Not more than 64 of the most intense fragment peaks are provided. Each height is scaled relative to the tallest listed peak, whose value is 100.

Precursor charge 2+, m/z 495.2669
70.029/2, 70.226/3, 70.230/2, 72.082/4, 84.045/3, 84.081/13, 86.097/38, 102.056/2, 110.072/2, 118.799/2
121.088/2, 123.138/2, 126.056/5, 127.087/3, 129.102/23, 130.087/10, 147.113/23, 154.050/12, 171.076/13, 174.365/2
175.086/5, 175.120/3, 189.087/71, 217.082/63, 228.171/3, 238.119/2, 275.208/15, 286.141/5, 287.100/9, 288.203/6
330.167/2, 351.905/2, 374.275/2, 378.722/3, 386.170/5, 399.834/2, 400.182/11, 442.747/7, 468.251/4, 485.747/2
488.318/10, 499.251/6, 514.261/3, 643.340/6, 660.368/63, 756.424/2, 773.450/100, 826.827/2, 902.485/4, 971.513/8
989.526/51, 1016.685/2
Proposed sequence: SEID(cam)NVKK
Conf.: 90%
Elemental formula: C41H72N12O16
Precursor mass error: +0.3 ppm
Bond coverage: 7 of 7
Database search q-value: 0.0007
From protein: Keratin, type II cytoskeletal 1 (KRT1, P04264)
Location: 410-417
Protein's organism: Homo sapiens
Observed mass: 988.519 Da
Residues the ladder does not order: none
Labelled peaks:
72.08: immonium V
84.05: immonium E-H2O
84.08: immonium K-NH3
86.10: immonium L/I
102.06: immonium E
129.10: y1-H2O
130.09: y1-NH3
147.11: y1
189.09: a2
217.08: b2
228.17: VK internal
275.21: y2
286.14: ID(cam) internal
287.10: D(cam)N internal
330.17: b3
374.28: y3
386.17: D(cam)NV internal
400.18: ID(cam)N internal
442.75: y7-H2O^2
488.32: y4
499.25: ID(cam)NV internal
514.26: D(cam)NVK internal
643.34: y5-NH3
660.37: y5
756.42: y6-NH3
773.45: y6
902.49: y7
989.53: precursor

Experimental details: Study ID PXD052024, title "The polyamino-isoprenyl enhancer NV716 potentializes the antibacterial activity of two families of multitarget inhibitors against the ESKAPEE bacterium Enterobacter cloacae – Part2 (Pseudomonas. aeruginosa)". This sample is of Pseudomonas aeruginosa BWHPSA046 origin. Conditions of this sample: strain: PAO1; material: total cell lysate; extract: streptavidin enrichment of desthiobiotin-clicked proteins. Protease for the digest: trypsin. Measured on Q Exactive Plus. Fragments with a clear isotope pattern were recalculated as singly charged ions.